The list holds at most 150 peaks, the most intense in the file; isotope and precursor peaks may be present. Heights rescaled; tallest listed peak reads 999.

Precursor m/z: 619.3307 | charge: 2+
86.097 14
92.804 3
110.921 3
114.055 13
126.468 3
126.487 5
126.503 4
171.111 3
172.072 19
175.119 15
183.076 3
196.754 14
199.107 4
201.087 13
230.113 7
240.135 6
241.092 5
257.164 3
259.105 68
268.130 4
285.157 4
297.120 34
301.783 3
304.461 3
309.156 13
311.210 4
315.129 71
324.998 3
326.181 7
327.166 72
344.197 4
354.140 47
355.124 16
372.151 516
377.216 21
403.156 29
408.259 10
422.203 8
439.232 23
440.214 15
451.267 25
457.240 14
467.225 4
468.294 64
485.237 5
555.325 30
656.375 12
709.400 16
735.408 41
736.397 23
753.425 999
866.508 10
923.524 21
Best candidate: (ac)-ASNGIPTSPPVR
Confidence in the match: high, 99%
Theoretical neutral mass: 1236.6463 Da; Precursor error: +0.5 ppm; Intensity explained: 89%; Bond coverage: 9 of 11; Taxon: Sordaria macrospora; Neutral mass: 1236.647 Da
Explained peaks:
753.43 y7
372.15 b4
315.13 b3
259.11 int(SNG)
468.29 y4
354.14 b4-H2O
735.41 y7-H2O
297.12 b3-H2O
555.33 y5
451.27 y4-NH3
736.40 y7-NH3
923.52 y9
377.22 y7²⁺
172.07 int(NG)
355.12 b4-NH3
175.12 y1
86.10 imm(L/I)
457.24 a5
201.09 b2
114.06 b1
656.38 y6
866.51 y8
485.24 b5
241.09 int(SNG-H2O)
467.23 b5-H2O
199.11 int(PT)
285.16 int(NGI)
171.11 int(GI)
257.16 y2-NH3
183.08 b2-H2O

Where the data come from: Sampled organism(s): Sordaria macrospora. Conditions of this sample: strain: R19027 (wild type); genotype: wild type; genome: PRJNA391581; material: mycelium; time: 7 days; medium: BMM liquid medium; method: trypsin digestion, pH 8. Proteolytic enzyme: trypsin.